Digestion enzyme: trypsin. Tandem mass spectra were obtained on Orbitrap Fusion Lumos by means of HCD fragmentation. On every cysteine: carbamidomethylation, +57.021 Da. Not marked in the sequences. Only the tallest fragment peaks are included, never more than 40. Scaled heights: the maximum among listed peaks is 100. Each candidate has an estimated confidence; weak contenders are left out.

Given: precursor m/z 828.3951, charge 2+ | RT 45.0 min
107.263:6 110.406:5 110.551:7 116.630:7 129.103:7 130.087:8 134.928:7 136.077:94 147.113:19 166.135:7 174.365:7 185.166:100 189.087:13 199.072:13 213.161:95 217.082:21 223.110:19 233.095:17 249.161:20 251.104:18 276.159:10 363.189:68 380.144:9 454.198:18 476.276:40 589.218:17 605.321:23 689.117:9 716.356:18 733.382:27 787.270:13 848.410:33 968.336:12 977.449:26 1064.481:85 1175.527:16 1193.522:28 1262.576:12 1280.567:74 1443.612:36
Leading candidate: VLYSESEDQEISEK
Match probability: 99%
Next best: none found
Modifications: none
Molecular formula: C70H110N16O30
Monoisotopic mass: 1654.7574 Da
Explained intensity: 85%
Backbone bonds with an ion: 12 of 13
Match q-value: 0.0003
Fragment annotation: 129.103 y1-H2O, 130.087 y1-NH3, 136.077 Imm-Y, 147.113 y1, 185.166 a2, 189.087 internal-SE-CO, 199.072 internal-SE-H2O, 213.161 b2, 217.082 internal-SE, 223.110 internal-YS-CO, 233.095 internal-YS-H2O, 251.104 internal-YS, 276.159 y2, 363.189 y3, 476.276 y4, 605.321 y5, 716.356 y6-NH3, 733.382 y6, 848.410 y7, 977.449 y8, 1064.481 y9, 1175.527 y10-H2O, 1193.522 y10, 1280.567 y11, 1443.612 y12